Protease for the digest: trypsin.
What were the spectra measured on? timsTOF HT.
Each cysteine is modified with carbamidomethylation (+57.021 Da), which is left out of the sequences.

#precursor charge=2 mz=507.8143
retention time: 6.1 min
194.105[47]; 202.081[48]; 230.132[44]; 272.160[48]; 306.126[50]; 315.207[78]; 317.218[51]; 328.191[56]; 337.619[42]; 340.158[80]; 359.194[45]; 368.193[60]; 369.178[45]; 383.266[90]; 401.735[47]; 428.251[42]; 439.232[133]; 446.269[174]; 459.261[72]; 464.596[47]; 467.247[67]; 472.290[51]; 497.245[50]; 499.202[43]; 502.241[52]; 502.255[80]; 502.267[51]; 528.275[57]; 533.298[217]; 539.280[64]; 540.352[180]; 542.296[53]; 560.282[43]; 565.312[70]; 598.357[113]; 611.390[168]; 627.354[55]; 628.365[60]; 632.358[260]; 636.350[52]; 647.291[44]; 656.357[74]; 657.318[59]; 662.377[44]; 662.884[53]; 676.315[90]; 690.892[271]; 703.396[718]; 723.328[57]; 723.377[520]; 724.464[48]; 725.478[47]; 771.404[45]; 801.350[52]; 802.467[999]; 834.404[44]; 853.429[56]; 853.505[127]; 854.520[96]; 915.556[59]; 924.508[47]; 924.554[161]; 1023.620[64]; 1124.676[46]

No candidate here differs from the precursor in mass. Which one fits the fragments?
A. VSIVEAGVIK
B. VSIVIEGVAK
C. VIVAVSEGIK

It is C, VIVAVSEGIK.

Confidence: 99%
Annotation:
- y3, 317.218
- b4, 383.266
- y8²⁺, 401.735
- y4-H2O, 428.251
- y4, 446.269
- y5, 533.298
- y6, 632.358
- y7, 703.396
- y8, 802.467
- y9, 915.556